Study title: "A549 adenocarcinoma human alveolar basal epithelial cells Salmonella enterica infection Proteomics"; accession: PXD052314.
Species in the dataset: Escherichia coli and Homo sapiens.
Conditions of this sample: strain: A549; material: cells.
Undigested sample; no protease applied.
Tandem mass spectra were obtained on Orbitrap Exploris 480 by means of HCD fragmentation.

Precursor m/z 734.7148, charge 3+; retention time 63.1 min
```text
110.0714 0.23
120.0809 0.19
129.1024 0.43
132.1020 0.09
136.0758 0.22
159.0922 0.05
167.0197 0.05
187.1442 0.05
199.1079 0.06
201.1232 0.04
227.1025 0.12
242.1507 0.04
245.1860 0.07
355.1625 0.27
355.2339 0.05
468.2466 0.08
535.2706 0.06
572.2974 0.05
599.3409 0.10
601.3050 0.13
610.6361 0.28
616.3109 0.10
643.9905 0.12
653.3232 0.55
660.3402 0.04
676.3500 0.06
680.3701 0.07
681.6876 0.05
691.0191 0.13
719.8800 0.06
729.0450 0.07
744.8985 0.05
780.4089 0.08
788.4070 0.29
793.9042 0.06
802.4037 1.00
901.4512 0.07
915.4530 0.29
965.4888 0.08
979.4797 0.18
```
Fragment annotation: 132.1020 (y1 +I) | 245.1860 (y2 +L) | 599.3409 (y5 +PEQ) | 660.3402 (b11²⁺) | 802.4037 (b13²⁺ +FH) | 915.4530 (b15²⁺ +PE) | 979.4797 (b16²⁺ +Q) | 355.2339 (y3-H2O) | 729.0450 (precursor-NH3³⁺) | 199.1079 (internal-PE-CO) | 227.1025 (internal-PE) | 242.1507 (internal-QL) | 355.1625 (internal-PEQ) | 468.2466 (internal-PEQL) | 110.0714 (immonium H) | 120.0809 (immonium F) | 136.0758 (immonium Y)
Putative peptide: DEVRTGTYRQLFHPEQLI (strong)
Elemental formula: C98H152N28O30
Explained intensity: 52%
Bonds covered: 5 of 17
Measured neutral mass: 2201.123 Da